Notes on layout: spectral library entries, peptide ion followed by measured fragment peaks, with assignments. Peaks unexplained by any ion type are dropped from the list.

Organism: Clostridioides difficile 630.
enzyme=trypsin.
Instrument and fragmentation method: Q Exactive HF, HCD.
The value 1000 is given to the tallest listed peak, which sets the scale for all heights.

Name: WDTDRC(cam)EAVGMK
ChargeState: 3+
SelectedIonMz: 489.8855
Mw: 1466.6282
ms2:
  - [102.055, 91, "imm E"]
  - [104.053, 284, "imm M"]
  - [129.102, 667, "y1-H2O"]
  - [130.086, 546, "y1-NH3"]
  - [147.113, 656, "y1"]
  - [159.092, 1000, "imm W"]
  - [278.154, 155, "y2"]
  - [335.175, 456, "y3"]
  - [434.242, 166, "y4"]
  - [473.673, 82, "b7-NH3(2+)"]
  - [475.732, 179, "y8(2+)"]
  - [484.208, 59, "prec-NH3(3+)"]
  - [505.285, 106, "y5"]
  - [509.191, 49, "b8-NH3(2+)"]
  - [533.246, 115, "y9(2+)"]
  - [583.769, 449, "y10(2+)"]
  - [632.275, 107, "y11-H2O(2+)"]
  - [641.282, 669, "y11(2+)"]
  - [946.344, 95, "b7-NH3"]
  - [1017.376, 158, "b8-NH3"]
  - [1173.468, 102, "b10-NH3"]
Probability: 0.99